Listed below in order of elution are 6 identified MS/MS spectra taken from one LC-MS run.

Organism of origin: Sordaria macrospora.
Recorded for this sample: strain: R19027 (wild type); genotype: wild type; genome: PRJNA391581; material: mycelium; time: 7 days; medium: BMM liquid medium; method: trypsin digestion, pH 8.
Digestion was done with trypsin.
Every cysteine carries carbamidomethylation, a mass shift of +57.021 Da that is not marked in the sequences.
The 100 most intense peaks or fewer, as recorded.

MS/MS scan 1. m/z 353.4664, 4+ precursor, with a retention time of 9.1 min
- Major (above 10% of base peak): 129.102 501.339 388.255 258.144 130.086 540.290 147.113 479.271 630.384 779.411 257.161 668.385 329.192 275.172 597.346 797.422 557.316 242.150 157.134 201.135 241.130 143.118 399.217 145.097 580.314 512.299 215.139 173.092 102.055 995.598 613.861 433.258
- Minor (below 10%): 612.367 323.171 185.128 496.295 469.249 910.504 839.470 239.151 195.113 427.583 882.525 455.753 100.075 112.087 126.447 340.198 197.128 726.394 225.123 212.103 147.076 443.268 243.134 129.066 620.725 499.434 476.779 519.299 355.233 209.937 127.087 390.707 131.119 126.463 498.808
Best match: IATRPNKEILQK (confidence 0.99)
Chemical formula: C62H111N19O18; Precursor mass error: +0.7 ppm; From protein: EDC4-like protein pdc1 beta-propeller domain-containing protein (SMACR_04128, A0A8S8ZG54); Species: Sordaria macrospora; Measured neutral mass: 1409.836 Da
Peak identities: y1 147.113, y2 275.172, y3 388.255, y4 501.339, y5 630.384, y10(2+) 613.861, y11(3+) 433.258, b2 185.128, b8 910.504, b8(2+) 455.753, b9(2+) 512.299, y1-18 129.102, y1-17 130.086, y2-18 257.161, y2-17 258.144, y5-18 612.367, y8-17(2+) 476.779, a2 157.134, internal ATR 329.192, internal PNK 340.198, internal ILQ 355.233, internal TRPN 469.249, internal RPNK 496.295, immonium E 102.055, immonium R-17 112.087

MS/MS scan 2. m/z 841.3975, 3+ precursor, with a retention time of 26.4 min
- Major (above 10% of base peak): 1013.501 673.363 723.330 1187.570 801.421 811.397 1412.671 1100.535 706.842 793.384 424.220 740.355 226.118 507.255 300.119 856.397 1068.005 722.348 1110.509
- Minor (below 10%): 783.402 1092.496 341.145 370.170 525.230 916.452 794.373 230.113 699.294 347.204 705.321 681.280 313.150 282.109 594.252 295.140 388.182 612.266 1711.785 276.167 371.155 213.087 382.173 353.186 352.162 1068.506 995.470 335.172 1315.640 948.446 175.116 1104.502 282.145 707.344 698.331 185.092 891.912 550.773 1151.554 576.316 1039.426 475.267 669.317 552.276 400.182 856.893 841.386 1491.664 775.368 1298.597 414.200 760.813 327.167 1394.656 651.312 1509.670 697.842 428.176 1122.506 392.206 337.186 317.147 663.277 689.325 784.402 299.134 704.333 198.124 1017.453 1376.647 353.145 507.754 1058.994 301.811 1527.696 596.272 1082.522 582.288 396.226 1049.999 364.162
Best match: QTSAPPSAAPSDPQSSPDQPTQATR (confidence 0.99)
Chemical formula: C103H164N32O42; Precursor mass error: +1.0 ppm; From protein: Uncharacterized protein (SMACR_03292, A0A8S8ZXW7); Species: Sordaria macrospora; Measured neutral mass: 2521.171 Da
Peak identities: y1 175.116, y2 276.167, y3 347.204, y4 475.267, y5 576.316, y6 673.363, y6(2+) 337.186, y7 801.421, y8 916.452, y9 1013.501, y9(2+) 507.255, y10 1100.535, y10(2+) 550.773, y11 1187.570, y12 1315.640, y13 1412.671, y13(2+) 706.842, y14 1527.696, y16 1711.785, y16(2+) 856.397, y17(2+) 891.912, y21(2+) 1068.005, b2 230.113, b3 317.147, b4 388.182, b6 582.288, b7 669.317, b8 740.355, b9 811.397, b11 995.470, b12 1110.509, b16 1509.670, y7-18 783.402, y7-18(2+) 392.206, y10-18 1082.522, y12-17 1298.597, y13-18 1394.656, y13-18(2+) 697.842, y13-17(2+) 698.331, y21-18(2+) 1058.994, b2-17 213.087, b3-18 299.134, b3-17 300.119, b4-18 370.170, b4-17 371.155, b7-18 651.312, b8-18 722.348, b8-17 723.330, b9-18 793.384, b9-17 794.373, b12-18 1092.496, b16-18 1491.664, internal PS 185.092, internal PQ-28 198.124, internal PQ 226.118, internal PPS 282.145, internal PQS-18 295.140, internal PQS 313.150, internal QPT 327.167, internal DPQ 341.145, internal PQSS 400.182, internal PPSAA 424.220, internal SDPQ 428.176, internal PSDPQ 525.230, internal PSDPQS 612.266, y9(2+) isotope 507.754, y13(2+) isotope 707.344, y7-18 isotope 784.402, y16(2+) isotope 856.893, y21(2+) isotope 1068.506

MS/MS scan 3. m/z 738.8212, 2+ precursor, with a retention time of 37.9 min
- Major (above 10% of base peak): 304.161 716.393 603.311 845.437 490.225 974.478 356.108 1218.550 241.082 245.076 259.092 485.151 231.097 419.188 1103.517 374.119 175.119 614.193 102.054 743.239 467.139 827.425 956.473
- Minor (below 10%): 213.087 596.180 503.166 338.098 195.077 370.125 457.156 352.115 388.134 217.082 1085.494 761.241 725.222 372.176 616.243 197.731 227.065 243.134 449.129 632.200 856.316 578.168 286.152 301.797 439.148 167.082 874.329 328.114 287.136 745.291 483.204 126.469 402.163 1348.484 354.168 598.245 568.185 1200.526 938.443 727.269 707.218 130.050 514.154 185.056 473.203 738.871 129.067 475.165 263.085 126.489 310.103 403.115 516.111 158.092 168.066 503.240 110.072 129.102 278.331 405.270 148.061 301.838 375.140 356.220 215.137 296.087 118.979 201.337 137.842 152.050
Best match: EEDEEELLADER (confidence 0.99)
Chemical formula: C59H93N15O29; Precursor mass error: +1.0 ppm; From protein: PPPDE domain-containing protein (SMACR_04939, A0A8S8ZGY1); Species: Sordaria macrospora; Measured neutral mass: 1475.628 Da
Peak identities: y1 175.119, y2 304.161, y3 419.188, y4 490.225, y5 603.311, y6 716.393, y7 845.437, y8 974.478, y9 1103.517, y10 1218.550, b2 259.092, b3 374.119, b4 503.166, b5 632.200, b6 761.241, b7 874.329, y1-17 158.092, y2-18 286.152, y2-17 287.136, y3-17 402.163, y4-17 473.203, y7-18 827.425, y8-18 956.473, y10-18 1200.526, b2-18 241.082, b3-18 356.108, b4-18 485.151, b5-18 614.193, b6-18 743.239, b7-18 856.316, a1 102.054, a2 231.097, a4 475.165, internal EL-28 215.137, internal ED-28 217.082, internal ED-18 227.065, internal EL 243.134, internal ED 245.076, internal EEL-18 354.168, internal ELL 356.220, internal EEE-18 370.125, internal EEL 372.176, internal EEE 388.134

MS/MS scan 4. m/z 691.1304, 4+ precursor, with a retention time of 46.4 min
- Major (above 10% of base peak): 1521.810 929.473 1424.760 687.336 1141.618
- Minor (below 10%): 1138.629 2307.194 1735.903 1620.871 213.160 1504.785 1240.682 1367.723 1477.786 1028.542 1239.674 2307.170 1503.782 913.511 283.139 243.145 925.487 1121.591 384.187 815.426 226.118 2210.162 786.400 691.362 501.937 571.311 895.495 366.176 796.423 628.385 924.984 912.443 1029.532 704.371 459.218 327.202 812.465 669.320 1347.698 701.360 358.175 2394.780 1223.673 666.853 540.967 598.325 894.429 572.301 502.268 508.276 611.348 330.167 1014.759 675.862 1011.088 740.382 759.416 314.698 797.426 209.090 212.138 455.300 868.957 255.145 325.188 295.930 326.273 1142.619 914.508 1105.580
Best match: LVNKPPYTLDVPGQTPVQGETPVRR (confidence 0.90)
Chemical formula: C123H201N35O37; Precursor mass error: +0.1 ppm; From protein: AMP-dependent synthetase/ligase domain-containing protein (SMACR_01764, A0A8S9A0U6); Species: Sordaria macrospora; Measured neutral mass: 2760.492 Da
Peak identities: y5 628.385, y5(2+) 314.698, y10 1138.629, y11 1239.674, y12 1367.723, y13 1424.760, y14 1521.810, y15 1620.871, y15(3+) 540.967, y16 1735.903, y17(2+) 924.984, y20 2210.162, y20(2+) 1105.580, y21 2307.194, b2 213.160, b3 327.202, b4 455.300, b7 812.465, b8 913.511, b10 1141.618, b10(2+) 571.311, b11 1240.682, y8-17 925.487, y10-17 1121.591, y11-18(2+) 611.348, y12-17(2+) 675.862, y13-17(2+) 704.371, y14-18 1503.782, y14-17 1504.785, b8-18 895.495, b11-17 1223.673, internal NK 243.145, internal PGQ 283.139, internal PVQ 325.188, internal TLD 330.167, internal PPY 358.175, internal PGQT 384.187, internal PPYTLD 687.336, b8 isotope 914.508, b10 isotope 1142.619

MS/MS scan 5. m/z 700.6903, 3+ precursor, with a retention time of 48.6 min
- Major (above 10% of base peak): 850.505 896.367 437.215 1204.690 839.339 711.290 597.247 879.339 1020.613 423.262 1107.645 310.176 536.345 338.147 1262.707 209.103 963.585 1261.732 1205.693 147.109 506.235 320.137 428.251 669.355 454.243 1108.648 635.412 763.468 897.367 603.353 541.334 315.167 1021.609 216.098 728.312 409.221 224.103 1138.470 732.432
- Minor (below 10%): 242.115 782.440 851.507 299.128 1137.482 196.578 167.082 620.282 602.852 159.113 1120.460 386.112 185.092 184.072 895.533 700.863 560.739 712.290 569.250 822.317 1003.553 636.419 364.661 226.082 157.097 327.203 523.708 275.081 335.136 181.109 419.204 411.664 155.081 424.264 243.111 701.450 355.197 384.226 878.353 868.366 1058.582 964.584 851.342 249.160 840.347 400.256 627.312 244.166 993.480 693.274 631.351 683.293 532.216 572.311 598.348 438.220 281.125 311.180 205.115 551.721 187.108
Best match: HAEVCNQGPSGISQVILYK (confidence 0.99)
Chemical formula: C91H146N26O29S; Precursor mass error: +1.0 ppm; From protein: aromatic-amino-acid transaminase (SMACR_04612, A0A8S9A1H6); Species: Sordaria macrospora; Measured neutral mass: 2099.049 Da
Peak identities: y2 310.176, y3 423.262, y4 536.345, y5 635.412, y6 763.468, y7 850.505, y8 963.585, y9 1020.613, y10 1107.645, y11 1204.690, y11(2+) 602.852, y12 1261.732, y12(2+) 631.351, b2 209.103, b3 338.147, b4 437.215, b5 597.247, b5(2+) 299.128, b6 711.290, b7 839.339, b8 896.367, b11 1137.482, b11(2+) 569.250, b3-18 320.137, b4-18 419.204, b6-18 693.274, b7-17 822.317, b7-17(2+) 411.664, b8-18 878.353, b8-17 879.339, b10-17(2+) 532.216, b11-17 1120.460, b11-17(2+) 560.739, a2 181.109, a4 409.221, a6 683.293, internal GP 155.081, internal PS-28 157.097, internal PS-18 167.082, internal PS 185.092, internal SQ 216.098, internal GPS-18 224.103, internal GPS 242.115, internal NQ 243.111, internal CN 275.081, internal SQV 315.167, internal PSGI 355.197, internal ISQV 428.251, y2 isotope 311.180, y3 isotope 424.264, b4 isotope 438.220, y5 isotope 636.419, b6 isotope 712.290, b7 isotope 840.347, y7 isotope 851.507, b8 isotope 897.367, y8 isotope 964.584, y9 isotope 1021.609, y10 isotope 1108.648, y11 isotope 1205.693

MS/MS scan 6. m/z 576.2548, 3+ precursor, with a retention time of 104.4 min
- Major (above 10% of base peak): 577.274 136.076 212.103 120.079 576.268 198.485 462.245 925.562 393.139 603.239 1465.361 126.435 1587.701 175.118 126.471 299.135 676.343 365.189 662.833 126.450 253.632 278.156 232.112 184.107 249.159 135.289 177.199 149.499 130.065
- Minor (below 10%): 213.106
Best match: [Gln->pyro-Glu]-QVYNDWDFVDTWR (confidence 0.90)
Chemical formula: C81H103N19O24; Precursor mass error: +0.1 ppm; From protein: NADP-dependent oxidoreductase domain-containing protein (SMACR_01090, A0A8S8ZGU4); Species: Sordaria macrospora; Measured neutral mass: 1725.743 Da
Peak identities: y1 175.118, y3 462.245, y5 676.343, b5 603.239, internal YND 393.139, immonium F 120.079, immonium Y 136.076